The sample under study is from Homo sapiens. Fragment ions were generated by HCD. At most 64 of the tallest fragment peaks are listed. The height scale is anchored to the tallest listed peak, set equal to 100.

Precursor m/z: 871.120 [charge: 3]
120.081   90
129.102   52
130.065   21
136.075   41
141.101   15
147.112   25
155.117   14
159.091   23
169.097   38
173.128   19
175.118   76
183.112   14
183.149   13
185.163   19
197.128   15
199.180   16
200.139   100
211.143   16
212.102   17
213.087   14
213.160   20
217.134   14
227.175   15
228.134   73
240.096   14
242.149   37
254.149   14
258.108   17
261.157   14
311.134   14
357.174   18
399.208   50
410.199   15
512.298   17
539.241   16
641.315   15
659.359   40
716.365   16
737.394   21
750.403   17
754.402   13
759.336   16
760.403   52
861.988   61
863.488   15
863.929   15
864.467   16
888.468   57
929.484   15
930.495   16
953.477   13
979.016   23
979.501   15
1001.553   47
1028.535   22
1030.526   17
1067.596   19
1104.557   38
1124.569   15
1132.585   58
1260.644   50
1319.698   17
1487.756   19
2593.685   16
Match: NLEQAVVLEQNLQMLQTFISHR
Assignment confidence: 99%
Modifications: none; Cleavages seen: 15 of 21; Protein match: E3 ubiquitin-protein ligase UBR5 (UBR5, O95071); Residues: 894-915; Species: Homo sapiens; Precursor neutral mass: 2610.338 Da; Stretches of unproven order: N1-L2, Q4-A5, L8-Q10, N11-L12, S20-H21
Fragment matches:
120.081   90 <immonium F>
129.102   52 <?>
130.065   21 <?>
136.075   41 <?>
141.101   15 <?>
147.112   25 <?>
155.117   14 <?>
159.091   23 <?>
169.097   38 <?>
173.128   19 <?>
175.118   76 <y1>
183.112   14 <?>
183.149   13 <?>
185.163   19 <internal VL-CO>
197.128   15 <?>
199.180   16 <?>
200.139   100 <a2>
211.143   16 <?>
212.102   17 <?>
213.087   14 <?>
213.160   20 <internal VL>
217.134   14 <?>
227.175   15 <?>
228.134   73 <b2>
240.096   14 <internal EQ-H2O>
242.149   37 <internal LQ>
254.149   14 <?>
258.108   17 <internal EQ>
261.157   14 <internal FI>
311.134   14 <?>
357.174   18 <b3>
399.208   50 <y3>
410.199   15 <?>
512.298   17 <y4>
539.241   16 <b5-NH3>
641.315   15 <?>
659.359   40 <y5>
716.365   16 <?>
737.394   21 <b7-NH3>
750.403   17 <?>
754.402   13 <b7>
759.336   16 <?>
760.403   52 <y6>
861.988   61 <?>
863.488   15 <?>
863.929   15 <y14-H2O 2+>
864.467   16 <?>
888.468   57 <y7>
929.484   15 <y15 2+>
930.495   16 <?>
953.477   13 <?>
979.016   23 <y16 2+>
979.501   15 <b9-NH3>
1001.553   47 <y8>
1028.535   22 <y17 2+>
1030.526   17 <?>
1067.596   19 <?>
1104.557   38 <?>
1124.569   15 <?>
1132.585   58 <y9>
1260.644   50 <y10>
1319.698   17 <?>
1487.756   19 <y12>
2593.685   16 <?>